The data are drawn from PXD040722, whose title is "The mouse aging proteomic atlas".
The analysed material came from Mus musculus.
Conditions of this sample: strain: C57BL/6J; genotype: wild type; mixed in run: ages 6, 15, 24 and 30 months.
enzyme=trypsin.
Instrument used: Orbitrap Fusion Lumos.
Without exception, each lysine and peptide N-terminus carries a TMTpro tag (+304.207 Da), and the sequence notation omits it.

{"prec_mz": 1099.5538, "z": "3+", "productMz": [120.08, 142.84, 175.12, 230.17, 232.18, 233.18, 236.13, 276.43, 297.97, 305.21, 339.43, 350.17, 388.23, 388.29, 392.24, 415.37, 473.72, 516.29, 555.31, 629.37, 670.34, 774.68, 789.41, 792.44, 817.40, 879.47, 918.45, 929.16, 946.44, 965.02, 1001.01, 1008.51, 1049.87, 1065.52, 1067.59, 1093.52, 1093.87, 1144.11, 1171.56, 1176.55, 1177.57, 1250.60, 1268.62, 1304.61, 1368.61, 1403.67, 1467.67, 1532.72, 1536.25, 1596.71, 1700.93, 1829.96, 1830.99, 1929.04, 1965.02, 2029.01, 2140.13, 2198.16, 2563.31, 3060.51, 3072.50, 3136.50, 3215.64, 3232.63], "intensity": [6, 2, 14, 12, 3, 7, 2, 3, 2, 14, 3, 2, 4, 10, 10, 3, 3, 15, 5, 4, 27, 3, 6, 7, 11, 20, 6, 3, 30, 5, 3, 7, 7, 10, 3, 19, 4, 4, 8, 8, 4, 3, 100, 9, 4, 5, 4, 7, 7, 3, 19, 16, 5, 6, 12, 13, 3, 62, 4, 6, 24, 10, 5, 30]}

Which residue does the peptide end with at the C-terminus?
Arginine (R)

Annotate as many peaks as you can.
{"immonium F": 120.08, "y1": 175.12, "whole tag": 305.21, "y3": 388.23, "b1": 392.24, "y5": 516.29, "b2": 555.31, "y6": 629.37, "b3": 670.34, "a4": 789.41, "y7": 792.44, "b4": 817.40, "y8": 879.47, "a5": 918.45, "b5": 946.44, "y14^2+": 965.02, "y9": 1008.51, "a6": 1065.52, "b6": 1093.52, "precursor-NH3^3+": 1093.87, "y10": 1171.56, "b7-CH4SO": 1176.55, "y11": 1268.62, "b8-CH4SO": 1304.61, "b8": 1368.61, "b9-CH4SO": 1403.67, "b9": 1467.67, "b10-CH4SO": 1532.72, "b10": 1596.71, "y12": 1700.93, "y13": 1829.96, "y14": 1929.04, "b11-CH4SO": 1965.02, "b11": 2029.01, "y16-CH4SO": 2140.13, "y19-CH4SO": 2563.31}

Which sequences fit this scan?
SYDFEFM(+15.99)QVEKPYESYIGANVR (confidence 0.99)